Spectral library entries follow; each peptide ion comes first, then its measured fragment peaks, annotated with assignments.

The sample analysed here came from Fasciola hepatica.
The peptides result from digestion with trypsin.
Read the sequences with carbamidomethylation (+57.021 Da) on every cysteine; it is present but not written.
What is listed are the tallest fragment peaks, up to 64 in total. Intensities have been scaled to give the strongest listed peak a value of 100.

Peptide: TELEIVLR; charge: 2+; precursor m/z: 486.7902
-----
peak(140.072, 7)
peak(170.042, 3)
peak(175.116, 4) <y1>
peak(203.101, 15) <a2>
peak(215.136, 5)
peak(218.158, 3)
peak(231.099, 36) <b2>
peak(231.120, 4)
peak(245.975, 4)
peak(248.012, 6)
peak(249.125, 6)
peak(277.112, 3)
peak(319.198, 6)
peak(344.175, 5)
peak(348.700, 4)
peak(367.041, 7)
peak(387.267, 12) <y3>
peak(390.139, 6)
peak(390.169, 6)
peak(441.097, 4)
peak(461.230, 5)
peak(466.251, 6)
peak(466.272, 17)
peak(473.228, 10) <b4>
peak(489.210, 6)
peak(500.339, 7)
peak(500.355, 12) <y4>
peak(558.339, 2)
peak(565.337, 19)
peak(611.393, 3) <y5-H2O>
peak(622.840, 3)
peak(629.396, 36) <y5>
peak(629.427, 6)
peak(632.308, 2)
peak(657.408, 4)
peak(696.371, 17)
peak(701.377, 3)
peak(724.464, 2) <y6-H2O>
peak(742.479, 100) <y6>
peak(742.495, 4)
peak(743.456, 5)
peak(743.528, 4)
peak(843.437, 2)
peak(853.511, 6) <y7-H2O>
peak(871.529, 4) <y7>
peak(941.490, 1)
peak(945.511, 1)
peak(946.544, 1)
peak(954.564, 5)
peak(972.575, 29) <prec>
peak(1081.532, 3)
peak(1455.712, 1)
-----
Estimated confidence: 99%

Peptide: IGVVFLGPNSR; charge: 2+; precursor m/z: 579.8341
-----
peak(136.081, 6)
peak(225.158, 16)
peak(243.138, 7)
peak(246.151, 9)
peak(247.118, 10)
peak(270.173, 16)
peak(270.185, 48) <b3>
peak(330.137, 8)
peak(341.255, 26) <a4>
peak(360.223, 10)
peak(369.249, 24) <b4>
peak(472.292, 8)
peak(473.241, 27) <y4>
peak(486.310, 8)
peak(488.324, 16) <a5>
peak(502.335, 8)
peak(516.312, 31) <b5>
peak(517.289, 10)
peak(530.255, 79)
peak(530.273, 100) <y5>
peak(539.188, 12)
peak(573.657, 9)
peak(573.978, 8)
peak(586.387, 8)
peak(629.402, 36) <b6>
peak(643.340, 56) <y6>
peak(643.367, 29)
peak(671.431, 11)
peak(686.417, 10) <b7>
peak(735.314, 7)
peak(790.406, 58)
peak(790.432, 71) <y7>
peak(791.379, 8)
peak(791.456, 8)
peak(831.449, 6)
peak(889.478, 62)
peak(889.494, 8) <y8>
peak(889.519, 25)
peak(911.435, 6)
peak(922.386, 6)
peak(929.462, 5)
peak(930.415, 4)
peak(981.414, 7)
peak(988.560, 12) <y9>
peak(1012.441, 4)
peak(1016.598, 5)
peak(1019.448, 4)
peak(1045.574, 24) <y10>
peak(1158.667, 70) <prec>
peak(1484.731, 11)
peak(1702.867, 6)
-----
Estimated confidence: 99%

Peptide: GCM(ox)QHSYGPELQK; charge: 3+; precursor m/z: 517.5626
-----
peak(110.072, 6) <imm. H>
peak(129.101, 8) <y1-H2O>
peak(147.115, 6) <y1>
peak(190.066, 8) <a2>
peak(201.034, 10)
peak(218.062, 14) <b2>
peak(223.109, 7)
peak(227.104, 8) <int(PE)>
peak(258.145, 9) <y2-NH3>
peak(275.164, 6)
peak(307.681, 11) <y5++>
peak(336.189, 7) <y6++>
peak(340.191, 6)
peak(359.128, 8) <b6++>
peak(388.251, 9) <y3>
peak(388.266, 7)
peak(440.665, 6) <b7++>
peak(492.886, 7)
peak(498.545, 8)
peak(498.566, 5)
peak(499.283, 6) <y4-H2O>
peak(500.202, 7)
peak(511.571, 6)
peak(511.888, 7) <prec-NH3+++>
peak(525.260, 6)
peak(614.328, 11)
peak(614.347, 25) <y5>
peak(614.376, 7)
peak(630.206, 6) <b5>
peak(635.243, 5)
peak(658.800, 8) <y11-NH3++>
peak(663.271, 5)
peak(667.336, 14)
peak(667.792, 6)
peak(671.276, 5)
peak(671.343, 9)
peak(671.367, 46) <y6>
peak(671.389, 18)
peak(700.204, 5) <b6-NH3>
peak(717.237, 4) <b6>
peak(834.424, 24) <y7>
peak(834.455, 13)
peak(844.393, 4)
peak(852.311, 16) <a7>
peak(880.316, 9) <b7>
peak(921.427, 5)
peak(921.460, 17) <y8>
peak(937.315, 11)
peak(937.325, 7) <b8>
peak(946.359, 7)
peak(1031.525, 5)
peak(1058.534, 18) <y9>
peak(1058.539, 7)
peak(1059.459, 6)
peak(1163.427, 6) <b10>
peak(1168.578, 13) <y10-H2O>
peak(1186.565, 16) <y10>
peak(1234.559, 5)
peak(1269.627, 16) <y11-CH4SO>
peak(1333.566, 19)
peak(1333.618, 100) <y11>
peak(1403.541, 5)
peak(1486.677, 12)
peak(1532.644, 23)
-----
Estimated confidence: 99%

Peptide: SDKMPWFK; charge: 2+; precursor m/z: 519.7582
-----
peak(120.081, 3) <imm. F>
peak(129.102, 7) <y1-H2O>
peak(130.080, 3)
peak(147.111, 4) <y1>
peak(157.071, 3)
peak(294.180, 8) <y2>
peak(418.742, 3)
peak(431.203, 4)
peak(444.202, 6)
peak(462.197, 6) <b4>
peak(480.266, 3) <y3>
peak(484.237, 6)
peak(510.742, 6) <prec-H2O++>
peak(522.267, 5)
peak(577.299, 12)
peak(577.326, 12)
peak(693.354, 4)
peak(708.362, 18) <y5>
peak(717.380, 3)
peak(811.249, 3)
peak(836.451, 8) <y6>
peak(864.414, 3)
peak(892.431, 5)
peak(926.418, 2)
peak(994.324, 4)
peak(1038.519, 100)
-----
Estimated confidence: 99%

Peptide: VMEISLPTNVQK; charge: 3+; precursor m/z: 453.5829
-----
peak(203.123, 20) <a2>
peak(215.139, 7)
peak(231.118, 12) <b2>
peak(243.132, 9)
peak(261.092, 15)
peak(312.162, 12)
peak(313.152, 10) <int(PTN)>
peak(328.178, 18)
peak(335.194, 14)
peak(343.695, 100) <y6++>
peak(344.202, 13)
peak(353.217, 16)
peak(360.159, 14) <b3>
peak(363.194, 15)
peak(371.198, 16)
peak(374.178, 12) <int(MEI)>
peak(381.195, 14)
peak(381.212, 22)
peak(399.183, 14)
peak(399.215, 37)
peak(407.217, 10)
peak(412.220, 17) <int(PTNV)>
peak(413.232, 10)
peak(417.190, 15)
peak(417.222, 40)
peak(417.236, 45)
peak(425.238, 17)
peak(429.180, 20)
peak(429.202, 13)
peak(435.157, 14)
peak(435.201, 10)
peak(435.217, 19)
peak(435.242, 46) <y8-NH3++>
peak(443.185, 12)
peak(447.177, 23)
peak(447.578, 42) <prec-H2O+++>
peak(488.280, 22) <y4>
peak(524.320, 8)
peak(532.284, 9) <a5>
peak(542.255, 27) <b5-H2O>
peak(542.277, 26)
peak(546.808, 9)
peak(555.807, 13) <y10-H2O++>
peak(556.279, 12)
peak(560.269, 60) <b5>
peak(589.314, 28)
peak(589.348, 24)
peak(599.304, 14)
peak(599.336, 10)
peak(628.338, 8)
peak(655.326, 10)
peak(655.364, 19)
peak(668.374, 36) <y6-H2O>
peak(668.411, 11)
peak(673.371, 20) <b6>
peak(686.352, 30)
peak(686.367, 56)
peak(686.388, 99) <y6>
peak(686.418, 17)
peak(781.446, 10) <y7-H2O>
peak(868.491, 25) <y8-H2O>
peak(886.502, 8) <y8>
peak(905.362, 20)
peak(905.457, 24)
-----
Estimated confidence: 99%

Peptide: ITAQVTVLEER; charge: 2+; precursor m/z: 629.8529
-----
peak(215.141, 22) <b2>
peak(304.162, 17) <y2>
peak(314.167, 32)
peak(393.203, 13)
peak(414.238, 27) <b4>
peak(433.204, 30) <y3>
peak(546.282, 17) <y4>
peak(598.325, 39)
peak(606.293, 24)
peak(613.357, 14)
peak(615.354, 15)
peak(645.359, 27) <y5>
peak(656.314, 38)
peak(689.321, 19)
peak(704.382, 14)
peak(720.310, 30)
peak(720.348, 22)
peak(746.401, 100) <y6>
peak(746.442, 22)
peak(815.430, 13)
peak(817.431, 19)
peak(833.433, 17)
peak(845.473, 61) <y7>
peak(855.371, 17)
peak(930.527, 22)
peak(946.482, 29)
peak(956.497, 26) <y8-NH3>
peak(973.546, 42) <y8>
peak(997.511, 14)
peak(1028.527, 14)
peak(1044.555, 61) <y9>
peak(1044.618, 23)
peak(1061.507, 27)
peak(1704.862, 14)
-----
Estimated confidence: 99%